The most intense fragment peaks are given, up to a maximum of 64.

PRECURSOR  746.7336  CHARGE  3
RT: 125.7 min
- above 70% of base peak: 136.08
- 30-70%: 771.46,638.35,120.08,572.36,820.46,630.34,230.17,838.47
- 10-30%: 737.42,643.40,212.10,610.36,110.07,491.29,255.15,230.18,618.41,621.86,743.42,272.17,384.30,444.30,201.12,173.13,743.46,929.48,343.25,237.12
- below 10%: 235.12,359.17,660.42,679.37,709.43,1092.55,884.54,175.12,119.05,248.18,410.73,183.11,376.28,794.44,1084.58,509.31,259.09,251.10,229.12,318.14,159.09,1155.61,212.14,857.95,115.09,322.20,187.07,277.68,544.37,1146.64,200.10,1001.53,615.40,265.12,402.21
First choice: [TMT6plex]-LTQAQIFDYGEIPNFPR [almost certain]
Modified residues: a TMT 6/10/11-plex tag on the N-terminus | Formula: C101[13C]4H157N24[15N]O29 | Calculated mass: 2237.1684 Da | Error: +4.7 ppm | Backbone bonds with an ion: 12 of 16 | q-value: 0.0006 | Source protein: Purine nucleoside phosphorylase (PNP, P00491) | Residues: 42-58 | Neutral mass: 2237.179 Da | Residues the ladder does not order: F7-D8, G10-E11, P13-F15
Peak annotations: {"y1": 175.12, "y2": 272.17, "y5": 630.34, "y6": 743.42, "y8": 929.48, "y9": 1092.55, "b1": 343.25, "b2": 444.30, "b3": 572.36, "b4": 643.40, "b5": 771.46, "b6": 884.54, "b8": 1146.64, "y2-NH3": 255.15, "y3-NH3": 402.21, "a3": 544.37, "a4": 615.40, "a5": 743.46, "int. GE": 187.07, "int. QA": 200.10, "int. PN": 212.10, "int. PNF": 359.17, "F immonium": 120.08, "Y immonium": 136.08, "intact tag": 230.17}

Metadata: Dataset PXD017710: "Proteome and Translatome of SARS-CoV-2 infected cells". The sample was sourced from Homo sapiens. Conditions of this sample: run type: fraction series; material: cells; fraction: 6. Cleavage enzyme: trypsin. Instrument and fragmentation method: Q Exactive HF, HCD.